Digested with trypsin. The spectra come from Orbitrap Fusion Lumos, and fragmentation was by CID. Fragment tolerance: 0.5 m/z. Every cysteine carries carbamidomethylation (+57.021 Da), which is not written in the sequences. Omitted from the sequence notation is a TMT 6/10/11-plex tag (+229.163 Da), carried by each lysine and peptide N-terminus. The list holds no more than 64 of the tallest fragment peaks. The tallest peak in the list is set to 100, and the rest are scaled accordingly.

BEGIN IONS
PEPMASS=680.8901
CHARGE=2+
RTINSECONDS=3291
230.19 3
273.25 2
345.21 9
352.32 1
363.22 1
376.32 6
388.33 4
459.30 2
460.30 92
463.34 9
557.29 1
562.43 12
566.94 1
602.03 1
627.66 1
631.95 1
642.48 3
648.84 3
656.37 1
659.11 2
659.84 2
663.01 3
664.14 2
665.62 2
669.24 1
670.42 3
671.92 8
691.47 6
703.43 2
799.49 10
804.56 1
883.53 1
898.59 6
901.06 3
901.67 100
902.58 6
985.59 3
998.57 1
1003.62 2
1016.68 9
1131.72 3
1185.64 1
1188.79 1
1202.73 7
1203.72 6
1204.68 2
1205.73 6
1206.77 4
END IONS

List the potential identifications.
DDPIEVSK [99%]

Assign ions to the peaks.
y1+ 376.32, y2+ 463.34, y3+ 562.43, y4+ 691.47, y6+ 901.67, y7+ 1016.68, b1+ 345.21, b2+ 460.30, b4+ 670.42, b5+ 799.49, b6+ 898.59, b7+ 985.59, a4+ 642.48, parent-H2O++ 671.92, y6+ isotope 902.58